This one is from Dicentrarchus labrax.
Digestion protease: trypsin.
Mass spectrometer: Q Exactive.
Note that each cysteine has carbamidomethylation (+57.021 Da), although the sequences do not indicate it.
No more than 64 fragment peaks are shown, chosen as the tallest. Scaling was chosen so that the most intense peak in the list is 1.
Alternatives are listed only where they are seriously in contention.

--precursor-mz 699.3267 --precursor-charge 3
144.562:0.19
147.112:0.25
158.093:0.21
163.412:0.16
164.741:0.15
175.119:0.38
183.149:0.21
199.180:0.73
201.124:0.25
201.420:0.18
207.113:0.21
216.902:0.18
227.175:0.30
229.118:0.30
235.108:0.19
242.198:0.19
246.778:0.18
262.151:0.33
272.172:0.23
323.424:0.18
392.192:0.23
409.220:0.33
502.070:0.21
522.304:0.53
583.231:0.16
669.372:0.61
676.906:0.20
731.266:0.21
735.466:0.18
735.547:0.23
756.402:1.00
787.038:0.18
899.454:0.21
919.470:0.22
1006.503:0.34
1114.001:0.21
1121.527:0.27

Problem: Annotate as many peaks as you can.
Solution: 175.119: y1, 262.151: y2, 409.220: y3, 522.304: y4, 669.372: y5, 756.402: y6, 919.470: y7, 1006.503: y8, 1121.527: y9, 227.175: b2, 158.093: y1-17, 392.192: y3-17, 199.180: a2, 201.124: internal LD-28, 207.113: internal SF-28, 229.118: internal LD, 235.108: internal SF

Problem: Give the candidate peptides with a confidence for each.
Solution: {"LLDSDGTCLDSYSFIFSR": "99%"}

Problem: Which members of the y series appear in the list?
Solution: y1, y2, y3, y4, y5, y6, y7, y8 and y9.

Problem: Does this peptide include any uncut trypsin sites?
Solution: No missed sites.

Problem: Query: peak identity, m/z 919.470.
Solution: The peak at m/z 919.470 comes from y7, that is, the last 7 residues (YSFIFSR), charge 1+.